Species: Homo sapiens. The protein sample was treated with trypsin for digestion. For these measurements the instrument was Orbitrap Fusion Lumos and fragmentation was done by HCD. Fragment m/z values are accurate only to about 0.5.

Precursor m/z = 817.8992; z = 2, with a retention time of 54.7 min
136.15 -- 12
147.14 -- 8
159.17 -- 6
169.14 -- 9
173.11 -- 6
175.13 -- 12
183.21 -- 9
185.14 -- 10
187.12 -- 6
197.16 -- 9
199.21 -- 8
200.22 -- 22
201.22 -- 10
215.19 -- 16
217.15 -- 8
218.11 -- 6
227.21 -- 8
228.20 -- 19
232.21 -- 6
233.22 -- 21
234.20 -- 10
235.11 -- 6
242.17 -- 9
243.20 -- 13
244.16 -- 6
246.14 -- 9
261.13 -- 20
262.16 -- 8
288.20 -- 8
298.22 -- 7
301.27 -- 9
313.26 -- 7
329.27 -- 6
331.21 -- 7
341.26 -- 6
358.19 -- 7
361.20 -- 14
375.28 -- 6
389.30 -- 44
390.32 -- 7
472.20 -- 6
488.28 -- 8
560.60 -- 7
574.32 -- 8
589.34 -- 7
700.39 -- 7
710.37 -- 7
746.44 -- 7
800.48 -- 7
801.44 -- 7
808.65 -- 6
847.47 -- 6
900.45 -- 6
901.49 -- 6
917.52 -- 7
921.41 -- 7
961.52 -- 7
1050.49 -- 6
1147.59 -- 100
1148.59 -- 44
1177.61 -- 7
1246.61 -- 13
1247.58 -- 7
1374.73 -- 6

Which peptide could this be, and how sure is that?
* FIQVPENMSIDEGR (very high, 99%)

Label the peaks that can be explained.
y10 = 1147.59 | y10 M+1 = 1148.59 | b3 = 389.30 | a2 = 233.22 | b2 = 261.13 | y2-17 = 215.19 | y3 or a3 = 361.20 | b2-18 = 243.20 | y11 = 1246.61 | y1 = 175.13 | b4 = 488.28 | y10(2+) = 574.32 | a7 = 800.48 | y8 = 921.41 | b3 M+1 = 390.32 | y5 = 589.34 | y11 M+1 = 1247.58 | y2 = 232.21 | y12 = 1374.73 | y9 = 1050.49

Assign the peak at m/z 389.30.
The ion at m/z 389.30 is b3, corresponding to the first 3 residues (FIQ), charge 1+.

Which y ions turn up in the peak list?
y1, y2, y5, y8, y9, y10, y11 and y12.

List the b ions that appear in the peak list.
b2, b3 and b4.